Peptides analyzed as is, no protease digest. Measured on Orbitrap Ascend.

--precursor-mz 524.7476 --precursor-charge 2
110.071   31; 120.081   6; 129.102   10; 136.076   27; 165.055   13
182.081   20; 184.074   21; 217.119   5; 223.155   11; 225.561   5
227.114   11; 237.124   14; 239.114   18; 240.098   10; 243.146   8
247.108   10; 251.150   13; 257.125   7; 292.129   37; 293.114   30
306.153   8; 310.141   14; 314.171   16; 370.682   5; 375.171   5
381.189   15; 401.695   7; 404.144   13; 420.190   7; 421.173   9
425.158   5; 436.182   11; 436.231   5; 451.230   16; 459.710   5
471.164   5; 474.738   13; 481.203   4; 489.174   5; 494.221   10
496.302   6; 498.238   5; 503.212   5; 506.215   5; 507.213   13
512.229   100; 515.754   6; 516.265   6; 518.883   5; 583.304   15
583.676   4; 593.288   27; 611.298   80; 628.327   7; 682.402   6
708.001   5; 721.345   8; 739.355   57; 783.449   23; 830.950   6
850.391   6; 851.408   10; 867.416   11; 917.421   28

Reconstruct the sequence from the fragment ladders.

The precursor ion (m/z 524.7476, charge 2+) has a neutral mass of 1047.481 Da.

b ions: N-terminus first, starting mass one proton (1.007):
b2 239.114: +238.107 = a mass that would fit H + T
b4 381.189: +142.075 = a gap consistent with A + A
b5 512.229: +131.040 = M
b6 611.298: +99.069 = V
b7 739.355: +128.057 = Q
b8 867.416: +128.061 = Q
Subtracting water and the last b ion from MH+: 163.06 = Y

Result: [gap 238.107][gap 142.075]MVQQY, incomplete where a mass is shown.

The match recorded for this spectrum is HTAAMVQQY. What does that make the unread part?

- HT: calculated 238.107, observed 238.107
- AA: calculated 142.074, observed 142.075
The peptide's calculated mass is 1047.481 Da.

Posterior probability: 99%
Fragment ions:
ion	m/z
y1 +Y	182.08
y2 +Q	310.14
b2 +HT	239.11
b4 +AA	381.19
b5 +M	512.23
b6 +V	611.30
b6^2+	306.15
b7 +Q	739.36
b8 +Q	867.42
y2-H2O	292.13
y2-NH3	293.11
y3-H2O	420.19
y3-NH3	421.17
b5-H2O	494.22
b6-H2O	593.29
b7-H2O	721.35
b8-NH3	850.39
a6	583.30
QQ internal	257.13
TAAM internal	375.17
imm H	110.07
imm Y	136.08